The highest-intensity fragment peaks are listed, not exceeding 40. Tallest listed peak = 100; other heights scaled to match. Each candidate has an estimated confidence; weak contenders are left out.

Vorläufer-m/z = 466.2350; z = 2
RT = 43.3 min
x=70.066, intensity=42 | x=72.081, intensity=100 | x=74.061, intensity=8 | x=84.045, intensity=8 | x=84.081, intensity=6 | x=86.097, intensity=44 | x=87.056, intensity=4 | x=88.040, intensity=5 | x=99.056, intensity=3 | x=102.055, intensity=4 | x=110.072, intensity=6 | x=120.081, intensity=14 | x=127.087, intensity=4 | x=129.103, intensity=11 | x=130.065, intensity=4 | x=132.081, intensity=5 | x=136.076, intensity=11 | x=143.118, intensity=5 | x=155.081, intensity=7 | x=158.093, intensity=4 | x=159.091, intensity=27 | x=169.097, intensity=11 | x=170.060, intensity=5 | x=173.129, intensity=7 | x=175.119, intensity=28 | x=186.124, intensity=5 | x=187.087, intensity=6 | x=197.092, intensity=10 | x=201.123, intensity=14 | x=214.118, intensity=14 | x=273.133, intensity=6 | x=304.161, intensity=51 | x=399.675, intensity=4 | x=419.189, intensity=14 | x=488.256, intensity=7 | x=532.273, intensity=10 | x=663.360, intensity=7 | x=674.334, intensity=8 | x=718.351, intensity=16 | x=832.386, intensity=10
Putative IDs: {"VNWIDER": 0.99}
Mods: none | Calculated monoisotopic mass: 930.4559 Da | Error: -0.5 ppm | Explained intensity: 62% | Backbone bonds with an ion: 5 of 6 | Order not shown by the fragments: V1-N2
Ions assigned: V immonium (72.08) | E-18 immonium (84.05) | L/I immonium (86.10) | N immonium (87.06) | D immonium (88.04) | E immonium (102.06) | y1-17 (158.09) | W immonium (159.09) | y1 (175.12) | a2 (186.12) | b2-17 (197.09) | b2 (214.12) | y2 (304.16) | y3 (419.19) | y4 (532.27) | y5 (718.35)

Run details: The digest was prepared with trypsin. Run on Q Exactive, fragmented with HCD.